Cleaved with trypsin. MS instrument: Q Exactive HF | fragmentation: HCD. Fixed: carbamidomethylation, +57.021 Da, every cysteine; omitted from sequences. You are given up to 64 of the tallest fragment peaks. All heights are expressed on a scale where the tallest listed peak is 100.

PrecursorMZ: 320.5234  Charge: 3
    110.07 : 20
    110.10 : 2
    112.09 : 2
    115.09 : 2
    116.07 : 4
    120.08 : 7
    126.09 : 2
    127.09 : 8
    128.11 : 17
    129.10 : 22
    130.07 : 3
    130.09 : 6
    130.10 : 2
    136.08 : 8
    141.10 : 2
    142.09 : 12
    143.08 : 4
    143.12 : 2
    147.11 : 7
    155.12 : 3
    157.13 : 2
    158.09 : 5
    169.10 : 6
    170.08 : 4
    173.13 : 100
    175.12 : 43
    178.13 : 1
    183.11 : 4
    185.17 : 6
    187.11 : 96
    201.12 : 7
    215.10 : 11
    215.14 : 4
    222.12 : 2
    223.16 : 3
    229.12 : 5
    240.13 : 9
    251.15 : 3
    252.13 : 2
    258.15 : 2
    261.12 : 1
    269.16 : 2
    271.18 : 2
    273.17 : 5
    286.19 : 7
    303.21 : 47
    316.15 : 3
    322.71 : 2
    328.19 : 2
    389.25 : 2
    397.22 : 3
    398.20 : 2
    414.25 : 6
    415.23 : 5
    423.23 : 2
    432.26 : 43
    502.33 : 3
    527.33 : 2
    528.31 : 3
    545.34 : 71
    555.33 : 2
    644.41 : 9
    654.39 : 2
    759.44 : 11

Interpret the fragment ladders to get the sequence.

The precursor is at m/z 320.5234, its charge is 3+, and its neutral mass is 958.548 Da.

y ions read from the C-terminal end; the starting point is water plus a proton (19.018):
y1 175.12: +156.10 = R
y2 303.21: +128.09 = K
y3 432.26: +129.05 = E
y4 545.34: +113.08 = L/I
y5 644.41: +99.07 = V
y6 759.44: +115.03 = D
Gap from the last y ion to MH+: 200.12 = a mass that would fit L/I + S, or T + V

From the N-terminus, the b series, with one proton (1.007) as its origin:
b2 201.12: +200.11 = a mass that would fit L/I + S, or T + V
b3 316.15: +115.03 = D

Reading, N- to C-terminus: (200.11 Da)DVLEKR (unresolved stretches are given as masses). Any L could be I.

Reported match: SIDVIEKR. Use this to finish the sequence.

The gap of 200.11 is SI, calculated 200.116.
The peptide's calculated mass is 958.545 Da.

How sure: secure, 99%
Ion assignments:
mz,ion
175.12,y1
303.21,y2
432.26,y3
545.34,y4
273.17,y4++
644.41,y5
322.71,y5++
759.44,y6
201.12,b2
316.15,b3
158.09,y1-NH3
286.19,y2-NH3
414.25,y3-H2O
415.23,y3-NH3
527.33,y4-H2O
528.31,y4-NH3
183.11,b2-H2O
173.13,a2
187.11,internal DV-CO
215.10,internal DV
229.12,internal ID
240.13,internal EK-H2O
258.15,internal EK
328.19,internal IDV
112.09,imm. R-NH3